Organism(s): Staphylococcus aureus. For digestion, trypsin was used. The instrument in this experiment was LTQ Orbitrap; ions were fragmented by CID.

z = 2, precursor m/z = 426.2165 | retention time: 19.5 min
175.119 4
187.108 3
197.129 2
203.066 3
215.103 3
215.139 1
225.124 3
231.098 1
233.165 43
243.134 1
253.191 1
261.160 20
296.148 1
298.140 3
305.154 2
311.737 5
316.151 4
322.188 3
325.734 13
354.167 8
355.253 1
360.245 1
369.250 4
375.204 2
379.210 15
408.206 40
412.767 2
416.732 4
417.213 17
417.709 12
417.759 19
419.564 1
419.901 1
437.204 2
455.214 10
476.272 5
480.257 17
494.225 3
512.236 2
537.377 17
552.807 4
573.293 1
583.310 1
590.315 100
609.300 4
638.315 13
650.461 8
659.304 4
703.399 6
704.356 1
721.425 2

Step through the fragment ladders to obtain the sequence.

With a charge of 2+, the precursor at m/z 426.2165 amounts to 850.418 Da as a neutral molecule.

Beginning at water plus a proton (19.018), read the y ions from the C-terminus:
y1 175.119: +156.101 = R
y2 322.188: +147.069 = F
y3 379.210: +57.022 = G
y4 480.257: +101.047 = T
y5 609.300: +129.043 = E
Last y ion to whole peptide (MH+): 242.13 = a gap that could be E + L/I, or K + N

That gives [242.13]ETGFR; these steps do not settle the rest.

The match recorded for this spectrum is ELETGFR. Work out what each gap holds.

242.13: EL, 242.127 by calculation
Calculated mass 850.418 Da; observed 850.418 Da.

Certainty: 98%
Peak annotations:
ion	m/z
y1	175.119
y2	322.188
y3	379.210
y4	480.257
y5	609.300
y5^2+	305.154
b2	243.134
y5-H2O^2+	296.148
b2-H2O	225.124
b3-H2O	354.167
b4-H2O	455.214
b5-H2O	512.236
b6-H2O	659.304
a2	215.139
precursor-H2O^2+	417.213
precursor-NH3^2+	417.709